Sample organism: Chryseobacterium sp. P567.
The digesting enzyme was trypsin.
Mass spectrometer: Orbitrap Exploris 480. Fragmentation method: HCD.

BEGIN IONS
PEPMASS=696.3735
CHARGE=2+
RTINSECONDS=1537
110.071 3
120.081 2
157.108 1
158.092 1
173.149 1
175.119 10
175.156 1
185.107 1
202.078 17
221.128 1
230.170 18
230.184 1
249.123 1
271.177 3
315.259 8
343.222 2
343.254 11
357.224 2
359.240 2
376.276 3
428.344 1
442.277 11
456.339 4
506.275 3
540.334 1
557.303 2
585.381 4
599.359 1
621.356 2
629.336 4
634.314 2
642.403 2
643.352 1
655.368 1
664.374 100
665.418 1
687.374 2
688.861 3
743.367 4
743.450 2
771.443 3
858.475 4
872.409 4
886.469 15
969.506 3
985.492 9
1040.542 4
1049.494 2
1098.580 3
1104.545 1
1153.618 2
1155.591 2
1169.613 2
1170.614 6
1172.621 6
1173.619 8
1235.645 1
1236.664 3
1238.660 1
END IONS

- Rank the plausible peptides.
  1) [TMT6plex]-IIEGEDM[Oxidation]ALR [0.99]

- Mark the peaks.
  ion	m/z
y1-H2O	157.108
y1-NH3	158.092
y1	175.119
tag ion	230.170
y2-NH3	271.177
a1	315.259
b1	343.254
y3	359.240
a2	428.344
y4-CH4SO	442.277
b2	456.339
y4	506.275
y5-CH4SO	557.303
b3	585.381
b4	642.403
parent-CH4SO++	664.374
parent-H2O++	687.374
y7-CH4SO	743.367
a5	743.450
b5	771.443
a6	858.475
y8-CH4SO	872.409
b6	886.469
b7-CH4SO	969.506
y9-CH4SO	985.492
b8-CH4SO	1040.542
y9	1049.494
b8	1104.545

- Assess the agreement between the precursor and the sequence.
  Computed m/z 696.3737, giving -0.3 ppm error.